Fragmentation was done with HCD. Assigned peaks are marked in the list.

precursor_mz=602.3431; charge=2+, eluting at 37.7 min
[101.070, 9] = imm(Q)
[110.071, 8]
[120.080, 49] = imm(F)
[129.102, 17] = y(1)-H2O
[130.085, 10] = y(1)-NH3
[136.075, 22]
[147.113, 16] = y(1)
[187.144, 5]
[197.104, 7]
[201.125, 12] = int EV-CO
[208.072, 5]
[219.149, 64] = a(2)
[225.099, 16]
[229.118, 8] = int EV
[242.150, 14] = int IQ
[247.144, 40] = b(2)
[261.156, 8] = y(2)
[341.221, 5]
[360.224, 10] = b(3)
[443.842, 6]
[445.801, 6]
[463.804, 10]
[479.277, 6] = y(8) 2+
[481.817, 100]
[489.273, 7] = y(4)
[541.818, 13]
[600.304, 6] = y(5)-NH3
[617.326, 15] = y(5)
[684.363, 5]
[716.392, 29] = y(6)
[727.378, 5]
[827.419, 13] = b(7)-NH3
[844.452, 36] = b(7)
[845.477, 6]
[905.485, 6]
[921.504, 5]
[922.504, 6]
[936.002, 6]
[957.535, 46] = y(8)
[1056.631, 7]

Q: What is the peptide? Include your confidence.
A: FVIQVQEVNK 99%

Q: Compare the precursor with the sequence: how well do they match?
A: m/z calculated: 602.3402. Resulting error: +4.8 ppm.